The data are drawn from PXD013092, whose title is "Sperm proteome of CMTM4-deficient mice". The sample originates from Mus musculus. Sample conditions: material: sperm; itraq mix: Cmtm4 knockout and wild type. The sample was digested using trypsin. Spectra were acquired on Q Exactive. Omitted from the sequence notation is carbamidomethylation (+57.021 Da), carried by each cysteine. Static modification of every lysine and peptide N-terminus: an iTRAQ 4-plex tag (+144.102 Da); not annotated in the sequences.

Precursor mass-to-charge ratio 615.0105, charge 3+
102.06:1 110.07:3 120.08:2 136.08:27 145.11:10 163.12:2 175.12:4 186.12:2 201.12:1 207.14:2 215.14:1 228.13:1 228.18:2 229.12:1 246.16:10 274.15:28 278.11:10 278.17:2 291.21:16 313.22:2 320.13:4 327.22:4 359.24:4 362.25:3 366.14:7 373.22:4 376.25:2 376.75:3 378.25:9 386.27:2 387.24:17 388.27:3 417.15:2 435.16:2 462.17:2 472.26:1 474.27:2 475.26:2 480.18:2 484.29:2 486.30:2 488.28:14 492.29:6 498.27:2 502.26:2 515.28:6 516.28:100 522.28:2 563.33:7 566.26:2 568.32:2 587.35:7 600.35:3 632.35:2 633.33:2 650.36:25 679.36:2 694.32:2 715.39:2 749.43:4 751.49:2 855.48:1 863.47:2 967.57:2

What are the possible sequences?
EVINFESESTKK (confidence 99%)

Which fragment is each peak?
imm. E = 102.06 | imm. F = 120.08 | tag ion = 145.11 | a1 = 246.16 | b1 = 274.15 | y1 = 291.21 | b2 = 373.22 | y4^2+ = 376.25 | y6^2+ = 484.29 | b3 = 486.30 | b4 = 600.35 | y9^2+ = 679.36 | y4 = 751.49 | y6 = 967.57

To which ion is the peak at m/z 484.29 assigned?
Ion y6^2+ is the peak at m/z 484.29: the last 6 residues (SESTKK), charge 2+.

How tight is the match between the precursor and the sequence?
Calculation gives m/z 615.0106, hence an error of -0.2 ppm.

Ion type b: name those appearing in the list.
b1, b2, b3 and b4.